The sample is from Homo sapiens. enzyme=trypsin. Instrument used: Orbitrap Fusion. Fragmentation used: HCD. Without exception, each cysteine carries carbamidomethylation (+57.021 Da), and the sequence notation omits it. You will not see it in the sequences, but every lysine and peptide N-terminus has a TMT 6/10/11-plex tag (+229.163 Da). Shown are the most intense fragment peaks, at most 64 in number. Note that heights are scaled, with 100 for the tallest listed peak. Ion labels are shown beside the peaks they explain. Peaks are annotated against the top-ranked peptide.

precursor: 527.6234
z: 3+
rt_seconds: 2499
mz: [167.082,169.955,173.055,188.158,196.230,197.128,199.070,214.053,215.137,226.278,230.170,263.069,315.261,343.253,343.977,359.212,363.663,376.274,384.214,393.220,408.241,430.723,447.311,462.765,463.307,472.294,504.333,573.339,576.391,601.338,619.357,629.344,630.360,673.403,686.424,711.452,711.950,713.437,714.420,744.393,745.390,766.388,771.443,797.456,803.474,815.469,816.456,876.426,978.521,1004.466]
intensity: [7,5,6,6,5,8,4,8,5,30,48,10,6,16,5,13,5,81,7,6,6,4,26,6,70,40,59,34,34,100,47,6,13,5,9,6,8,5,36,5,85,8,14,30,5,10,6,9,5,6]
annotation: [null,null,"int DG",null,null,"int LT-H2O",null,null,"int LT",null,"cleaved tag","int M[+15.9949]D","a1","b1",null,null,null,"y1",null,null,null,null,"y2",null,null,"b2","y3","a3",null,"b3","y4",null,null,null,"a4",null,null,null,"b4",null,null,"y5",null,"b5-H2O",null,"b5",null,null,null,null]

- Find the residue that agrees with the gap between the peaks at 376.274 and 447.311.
  Observed 71.037, residue mass 71.037, matched to alanine (A).

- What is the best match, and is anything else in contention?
  LEELTM[+15.9949]DGAK, very high

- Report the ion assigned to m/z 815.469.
  mz=815.469; ion=b5; description=the first 5 residues (LEELT), charge 1+

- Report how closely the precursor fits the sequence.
  By calculation the m/z is 527.6250, which means an error of -3.1 ppm.